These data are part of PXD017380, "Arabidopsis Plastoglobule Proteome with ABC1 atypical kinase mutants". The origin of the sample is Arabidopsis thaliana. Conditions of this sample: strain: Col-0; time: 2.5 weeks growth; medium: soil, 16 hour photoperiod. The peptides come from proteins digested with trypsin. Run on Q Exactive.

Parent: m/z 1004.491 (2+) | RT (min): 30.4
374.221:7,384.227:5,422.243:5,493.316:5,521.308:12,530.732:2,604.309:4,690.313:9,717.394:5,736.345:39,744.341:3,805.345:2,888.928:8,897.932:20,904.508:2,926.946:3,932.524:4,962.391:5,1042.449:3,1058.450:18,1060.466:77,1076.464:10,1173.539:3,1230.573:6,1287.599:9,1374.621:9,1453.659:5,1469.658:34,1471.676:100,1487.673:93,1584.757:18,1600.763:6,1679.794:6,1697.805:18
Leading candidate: VGGPPLP[+15.9949]SGGLPGTDNSDQAR (confidence 0.75); else VGGPP[+15.9949]LPSGGLPGTDNSDQAR (confidence 0.15)
The site of the modification is ambiguous.
Ion assignments, assuming the first:
374.221:7 (y3),384.227:5 (unassigned),422.243:5 (unassigned),493.316:5 (a6),521.308:12 (b6),530.732:2 (y10²⁺),604.309:4 (unassigned),690.313:9 (y6),717.394:5 (unassigned),736.345:39 (unassigned),744.341:3 (y15²⁺),805.345:2 (y7),888.928:8 (y18-H2O²⁺),897.932:20 (y18²⁺),904.508:2 (unassigned),926.946:3 (unassigned),932.524:4 (unassigned),962.391:5 (unassigned),1042.449:3 (y10-H2O),1058.450:18 (unassigned),1060.466:77 (y10),1076.464:10 (unassigned),1173.539:3 (y11),1230.573:6 (y12),1287.599:9 (y13),1374.621:9 (y14),1453.659:5 (unassigned),1469.658:34 (y15-H2O),1471.676:100 (unassigned),1487.673:93 (y15),1584.757:18 (unassigned),1600.763:6 (y16),1679.794:6 (y17-H2O),1697.805:18 (y17)